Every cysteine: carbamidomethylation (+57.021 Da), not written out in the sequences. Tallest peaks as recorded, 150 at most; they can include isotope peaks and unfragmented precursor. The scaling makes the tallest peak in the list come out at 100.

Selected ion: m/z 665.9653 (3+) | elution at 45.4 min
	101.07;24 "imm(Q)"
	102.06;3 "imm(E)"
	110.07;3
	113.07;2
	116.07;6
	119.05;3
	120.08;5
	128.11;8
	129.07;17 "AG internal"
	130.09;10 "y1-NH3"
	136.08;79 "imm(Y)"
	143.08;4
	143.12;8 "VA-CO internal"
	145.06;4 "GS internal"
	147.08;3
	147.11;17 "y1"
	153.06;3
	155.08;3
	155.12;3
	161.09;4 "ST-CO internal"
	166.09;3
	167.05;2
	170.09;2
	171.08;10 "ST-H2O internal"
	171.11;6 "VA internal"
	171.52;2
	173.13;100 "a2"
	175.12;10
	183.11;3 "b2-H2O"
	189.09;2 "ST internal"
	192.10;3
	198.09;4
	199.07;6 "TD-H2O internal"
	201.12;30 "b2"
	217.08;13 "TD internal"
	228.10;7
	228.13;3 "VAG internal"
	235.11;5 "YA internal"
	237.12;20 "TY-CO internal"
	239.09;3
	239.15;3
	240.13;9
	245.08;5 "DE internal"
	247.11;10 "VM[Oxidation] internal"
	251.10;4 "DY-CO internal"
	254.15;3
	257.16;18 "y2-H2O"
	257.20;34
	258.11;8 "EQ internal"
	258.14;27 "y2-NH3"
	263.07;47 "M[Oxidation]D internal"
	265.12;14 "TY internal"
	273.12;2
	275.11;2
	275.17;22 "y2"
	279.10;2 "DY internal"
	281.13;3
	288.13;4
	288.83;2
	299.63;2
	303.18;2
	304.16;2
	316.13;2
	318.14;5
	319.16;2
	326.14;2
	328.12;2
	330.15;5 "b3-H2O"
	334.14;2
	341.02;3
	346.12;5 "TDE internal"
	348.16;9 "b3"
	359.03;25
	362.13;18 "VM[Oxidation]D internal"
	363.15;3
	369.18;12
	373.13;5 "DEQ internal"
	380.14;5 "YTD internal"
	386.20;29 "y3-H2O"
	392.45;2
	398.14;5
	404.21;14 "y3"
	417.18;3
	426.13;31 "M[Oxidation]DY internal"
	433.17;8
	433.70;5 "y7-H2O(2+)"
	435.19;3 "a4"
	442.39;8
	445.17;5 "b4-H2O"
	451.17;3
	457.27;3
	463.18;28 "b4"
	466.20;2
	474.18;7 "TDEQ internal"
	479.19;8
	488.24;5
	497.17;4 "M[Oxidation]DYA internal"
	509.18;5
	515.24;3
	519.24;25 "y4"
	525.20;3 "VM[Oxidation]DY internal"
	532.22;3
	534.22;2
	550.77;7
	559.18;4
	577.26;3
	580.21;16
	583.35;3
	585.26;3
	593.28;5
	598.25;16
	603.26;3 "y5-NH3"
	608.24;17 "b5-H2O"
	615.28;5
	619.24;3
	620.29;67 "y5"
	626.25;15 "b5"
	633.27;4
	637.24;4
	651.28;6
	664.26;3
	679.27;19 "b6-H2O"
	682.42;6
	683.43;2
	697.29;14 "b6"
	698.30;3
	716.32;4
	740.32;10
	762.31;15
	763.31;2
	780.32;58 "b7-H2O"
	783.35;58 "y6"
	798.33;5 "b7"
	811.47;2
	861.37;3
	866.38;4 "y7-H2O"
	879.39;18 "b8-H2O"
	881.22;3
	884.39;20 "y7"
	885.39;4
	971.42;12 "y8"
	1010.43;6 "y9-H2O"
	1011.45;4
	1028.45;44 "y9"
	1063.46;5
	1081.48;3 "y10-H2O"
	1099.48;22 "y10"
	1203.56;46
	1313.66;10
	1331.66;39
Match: TVM[Oxidation]DYATVAGSTYTDEQK - 99%
Chemical formula: C84H130N20O34S; Monoisotopic mass: 1994.8779 Da; Share of listed intensity explained: 69%; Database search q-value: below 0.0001; Protein match: Flagellar filament outer layer protein (HMPREF9195_02104, A0AA87TE87); Neutral mass: 1994.874 Da; Order taken from the database: T1-V2

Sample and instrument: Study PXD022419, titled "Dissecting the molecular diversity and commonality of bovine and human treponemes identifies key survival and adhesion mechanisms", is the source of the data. The sample: material: cell pellet. Proteolysis was carried out with trypsin. The spectra were recorded on Q Exactive.